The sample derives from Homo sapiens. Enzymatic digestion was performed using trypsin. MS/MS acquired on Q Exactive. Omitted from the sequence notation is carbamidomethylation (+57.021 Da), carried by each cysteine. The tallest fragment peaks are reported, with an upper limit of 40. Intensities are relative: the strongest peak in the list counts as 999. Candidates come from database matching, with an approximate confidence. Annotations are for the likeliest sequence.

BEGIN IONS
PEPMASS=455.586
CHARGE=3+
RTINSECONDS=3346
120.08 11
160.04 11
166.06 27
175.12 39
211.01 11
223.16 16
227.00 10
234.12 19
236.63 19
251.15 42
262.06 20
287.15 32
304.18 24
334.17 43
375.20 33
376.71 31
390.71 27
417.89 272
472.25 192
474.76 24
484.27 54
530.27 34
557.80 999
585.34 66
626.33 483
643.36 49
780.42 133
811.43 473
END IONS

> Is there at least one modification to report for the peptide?
No modification to report.

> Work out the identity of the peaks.
175.12 -> y1 +R, 375.20 -> y3 +AE, 472.25 -> y4 +P, 236.63 -> y4++, 585.34 -> y5 +L, 811.43 -> y7 +PE, 484.27 -> y8++ +R, 557.80 -> y9++ +F, 626.33 -> y10++ +H, 417.89 -> y10+++, 251.15 -> b2 +IH, 780.42 -> b6, 390.71 -> b6++, 223.16 -> a2, 304.18 -> internal FR, 530.27 -> internal FRPE, 120.08 -> imm F

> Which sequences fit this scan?
IHFRPELPAER 0.99